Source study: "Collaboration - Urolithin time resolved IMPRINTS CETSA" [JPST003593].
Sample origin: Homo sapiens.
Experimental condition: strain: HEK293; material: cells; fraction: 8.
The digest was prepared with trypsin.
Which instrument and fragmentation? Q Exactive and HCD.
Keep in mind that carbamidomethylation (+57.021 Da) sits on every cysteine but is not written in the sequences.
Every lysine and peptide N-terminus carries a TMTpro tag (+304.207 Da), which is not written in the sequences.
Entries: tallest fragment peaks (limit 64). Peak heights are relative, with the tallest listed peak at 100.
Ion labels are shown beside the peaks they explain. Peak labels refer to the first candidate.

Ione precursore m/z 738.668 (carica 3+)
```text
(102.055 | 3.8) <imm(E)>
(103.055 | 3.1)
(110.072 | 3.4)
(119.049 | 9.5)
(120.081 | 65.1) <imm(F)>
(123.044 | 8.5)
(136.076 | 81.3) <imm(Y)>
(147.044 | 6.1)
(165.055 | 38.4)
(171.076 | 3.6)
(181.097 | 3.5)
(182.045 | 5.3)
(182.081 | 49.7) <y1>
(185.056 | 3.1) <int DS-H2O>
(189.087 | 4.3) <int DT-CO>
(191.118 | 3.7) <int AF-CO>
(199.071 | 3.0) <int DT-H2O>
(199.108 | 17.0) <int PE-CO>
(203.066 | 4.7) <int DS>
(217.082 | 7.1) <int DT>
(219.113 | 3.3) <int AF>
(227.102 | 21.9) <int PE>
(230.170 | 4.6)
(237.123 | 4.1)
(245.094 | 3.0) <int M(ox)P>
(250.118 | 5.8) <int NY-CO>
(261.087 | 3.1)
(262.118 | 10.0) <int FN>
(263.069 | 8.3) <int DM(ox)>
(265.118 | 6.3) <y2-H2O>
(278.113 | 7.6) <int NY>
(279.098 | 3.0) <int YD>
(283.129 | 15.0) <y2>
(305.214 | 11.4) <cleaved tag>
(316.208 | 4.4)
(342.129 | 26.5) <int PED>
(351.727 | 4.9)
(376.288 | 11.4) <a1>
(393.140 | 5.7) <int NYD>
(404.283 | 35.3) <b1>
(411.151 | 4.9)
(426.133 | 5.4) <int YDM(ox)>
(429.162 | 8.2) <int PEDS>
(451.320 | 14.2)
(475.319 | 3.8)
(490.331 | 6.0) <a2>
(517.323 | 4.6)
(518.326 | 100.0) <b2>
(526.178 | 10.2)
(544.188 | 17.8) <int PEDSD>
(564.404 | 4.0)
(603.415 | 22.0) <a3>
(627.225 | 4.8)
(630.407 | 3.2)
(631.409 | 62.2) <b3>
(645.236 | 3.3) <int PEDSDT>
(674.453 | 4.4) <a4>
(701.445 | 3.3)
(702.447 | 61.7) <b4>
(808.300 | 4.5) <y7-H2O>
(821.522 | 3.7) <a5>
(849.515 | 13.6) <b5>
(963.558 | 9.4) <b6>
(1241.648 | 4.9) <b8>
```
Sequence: VNIAFNYDM(ox)PEDSDTY - 99%
PTMs: oxidation on M9
Formula: C91[13C]7H141N19[15N]2O35S
Theoretical neutral mass: 2212.9795 Da
Matched intensity: 83%
Cleavages seen: 9 of 15
Source protein: Spliceosome RNA helicase DDX39B (DDX39B, Q13838)
Position in protein: 356-371
Organism: Homo sapiens
Measured neutral mass: 2212.982 Da